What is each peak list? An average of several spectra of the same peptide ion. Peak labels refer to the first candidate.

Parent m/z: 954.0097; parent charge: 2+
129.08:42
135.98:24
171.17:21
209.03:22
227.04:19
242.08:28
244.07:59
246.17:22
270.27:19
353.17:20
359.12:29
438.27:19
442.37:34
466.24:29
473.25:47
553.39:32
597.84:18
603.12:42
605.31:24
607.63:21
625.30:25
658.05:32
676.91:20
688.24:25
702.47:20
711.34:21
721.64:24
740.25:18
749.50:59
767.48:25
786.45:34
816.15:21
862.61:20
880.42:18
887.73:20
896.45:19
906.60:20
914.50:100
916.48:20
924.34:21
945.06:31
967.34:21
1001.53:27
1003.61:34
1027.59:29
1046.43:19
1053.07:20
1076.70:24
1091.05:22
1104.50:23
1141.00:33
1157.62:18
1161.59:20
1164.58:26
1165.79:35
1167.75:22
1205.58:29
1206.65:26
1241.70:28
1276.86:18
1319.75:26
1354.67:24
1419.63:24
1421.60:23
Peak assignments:
* 473.25 = y5
* 914.50 = y9
* 1027.59 = y10
* 1241.70 = y12
* 1354.67 = y13
* 721.64 = y14^2
* 353.17 = b4
* 466.24 = b5
* 553.39 = b6
* 767.48 = b8
* 880.42 = b9
* 129.08 = y1-H2O
* 359.12 = y4-NH3
* 896.45 = y9-H2O
* 749.50 = b8-H2O
* 438.27 = a5
* 945.06 = precursor-H2O^2
Peptide candidates:
1. Q[Gln->pyro-Glu]GSPLSLTLIPESKPGN[Deamidated]GK - very high
Molecular formula: C84H139N21O29
Matched intensity: 33%
Bonds covered: 8 of 18
From protein: Regulator of sigma-E protease RseP (rseP, P0AEH1)
Protein positions: 279-297
Taxon: Escherichia coli
Order not shown by the fragments: Q1-P4, P11-K14, P15-K19

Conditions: The sample derives from Escherichia coli. MS2 fragmentation method: HCD. Fragment m/z values are accurate only to about 0.5.